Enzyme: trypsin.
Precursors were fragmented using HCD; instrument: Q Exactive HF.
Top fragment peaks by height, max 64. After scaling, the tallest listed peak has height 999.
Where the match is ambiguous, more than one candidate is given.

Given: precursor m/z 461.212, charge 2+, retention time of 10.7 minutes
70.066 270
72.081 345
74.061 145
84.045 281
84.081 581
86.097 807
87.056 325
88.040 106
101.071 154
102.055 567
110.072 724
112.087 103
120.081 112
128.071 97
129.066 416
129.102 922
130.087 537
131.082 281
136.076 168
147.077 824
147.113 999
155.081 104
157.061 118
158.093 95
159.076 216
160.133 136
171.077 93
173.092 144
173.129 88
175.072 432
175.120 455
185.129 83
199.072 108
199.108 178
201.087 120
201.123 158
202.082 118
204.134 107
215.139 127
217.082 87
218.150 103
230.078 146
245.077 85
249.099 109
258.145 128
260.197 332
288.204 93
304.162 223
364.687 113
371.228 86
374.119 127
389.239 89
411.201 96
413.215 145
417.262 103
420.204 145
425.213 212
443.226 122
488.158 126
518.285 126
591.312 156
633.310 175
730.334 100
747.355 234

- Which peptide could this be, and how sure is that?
  SSNDEELK [99%]

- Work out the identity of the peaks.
  imm E-H2O: 84.045
imm K-NH3: 84.081
imm L/I: 86.097
imm N: 87.056
imm D: 88.040
imm E: 102.055
y1-H2O: 129.102
y1-NH3: 130.087
a2: 147.077
y1: 147.113
b2-H2O: 157.061
b2: 175.072
y2: 260.197
y3-H2O: 371.228
int(DEE): 374.119
y3: 389.239
y4: 518.285
y5: 633.310
y6: 747.355

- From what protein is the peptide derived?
  PX domain-containing protein (snx-6, D9PTP5, Caenorhabditis elegans), residues 356 to 363.

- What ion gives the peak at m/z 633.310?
  The peak at m/z 633.310 comes from y5, that is, the last 5 residues (DEELK), charge 1+.

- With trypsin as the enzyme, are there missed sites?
  Zero.